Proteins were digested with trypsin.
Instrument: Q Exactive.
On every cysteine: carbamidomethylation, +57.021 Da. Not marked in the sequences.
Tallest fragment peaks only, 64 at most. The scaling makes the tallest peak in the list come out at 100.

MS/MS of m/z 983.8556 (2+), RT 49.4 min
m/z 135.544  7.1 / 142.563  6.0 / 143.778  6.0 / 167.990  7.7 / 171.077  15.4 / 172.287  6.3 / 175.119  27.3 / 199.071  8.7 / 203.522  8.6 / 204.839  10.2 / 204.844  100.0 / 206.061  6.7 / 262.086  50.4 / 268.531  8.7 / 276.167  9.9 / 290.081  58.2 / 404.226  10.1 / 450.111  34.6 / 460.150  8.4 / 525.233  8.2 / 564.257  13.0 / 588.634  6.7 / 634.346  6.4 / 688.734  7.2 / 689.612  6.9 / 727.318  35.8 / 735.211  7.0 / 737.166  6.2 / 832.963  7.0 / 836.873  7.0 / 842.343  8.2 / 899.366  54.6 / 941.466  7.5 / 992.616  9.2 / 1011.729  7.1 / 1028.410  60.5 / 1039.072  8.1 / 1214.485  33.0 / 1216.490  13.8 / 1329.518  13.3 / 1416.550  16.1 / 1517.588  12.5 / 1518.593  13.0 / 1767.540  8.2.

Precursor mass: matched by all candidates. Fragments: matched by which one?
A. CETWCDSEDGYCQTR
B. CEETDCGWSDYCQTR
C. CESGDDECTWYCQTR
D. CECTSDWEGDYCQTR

Best fit: D

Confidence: 0.99
Fragment ions:
- y8, 1028.410
- b2, 290.081
- y7, 899.366
- a2, 262.086
- y5, 727.318
- b3, 450.111
- y9, 1214.485
- y1, 175.119
- y11, 1416.550
- y10, 1329.518
- y4, 564.257
- y12 M+1, 1518.593
- y12, 1517.588
- y3, 404.226
- y2, 276.167
- y6, 842.343
- b6-H2O, 735.211